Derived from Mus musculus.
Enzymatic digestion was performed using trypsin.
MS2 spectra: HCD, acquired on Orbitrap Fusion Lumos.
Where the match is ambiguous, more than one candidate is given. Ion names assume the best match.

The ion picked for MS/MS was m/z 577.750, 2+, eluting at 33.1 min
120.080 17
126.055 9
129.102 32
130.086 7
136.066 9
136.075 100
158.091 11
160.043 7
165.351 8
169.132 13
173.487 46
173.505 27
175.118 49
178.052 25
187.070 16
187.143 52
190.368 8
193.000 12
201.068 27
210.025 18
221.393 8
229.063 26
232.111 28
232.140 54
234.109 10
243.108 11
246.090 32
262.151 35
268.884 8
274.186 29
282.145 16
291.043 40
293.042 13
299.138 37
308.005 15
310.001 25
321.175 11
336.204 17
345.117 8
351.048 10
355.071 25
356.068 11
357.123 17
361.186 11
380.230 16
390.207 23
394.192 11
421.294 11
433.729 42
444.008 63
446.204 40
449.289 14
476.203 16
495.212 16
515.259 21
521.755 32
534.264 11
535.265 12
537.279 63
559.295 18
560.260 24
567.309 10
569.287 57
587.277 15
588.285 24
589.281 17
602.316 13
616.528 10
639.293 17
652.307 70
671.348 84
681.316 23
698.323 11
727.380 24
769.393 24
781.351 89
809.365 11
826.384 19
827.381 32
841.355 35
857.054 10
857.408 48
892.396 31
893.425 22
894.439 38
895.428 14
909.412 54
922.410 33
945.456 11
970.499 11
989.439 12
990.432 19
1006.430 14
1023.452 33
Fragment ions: 175.118 y1 | 262.151 y2 | 390.207 y3 | 537.279 y4 | 652.307 y5 | 781.351 y6 | 909.412 y7 | 1023.452 y8 | 246.090 b2 | 158.091 y1-NH3 | 892.396 y7-NH3 | 446.204 y7-H2O^2 | 1006.430 y8-NH3 | 229.063 b2-NH3 | 357.123 b3-NH3 | 120.080 imm F
Interpretation: MNQEDFQSR - 99%
PTMs: none
Molecular formula: C46H71N15O18S
Calculated monoisotopic mass: 1153.4822 Da
Explained intensity: 26%
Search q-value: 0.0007
Protein match: Engulfment and cell motility protein 1 (Elmo1, Q8BPU7)
Location: 523-531
Organism: Mus musculus
Stretches of unproven order: none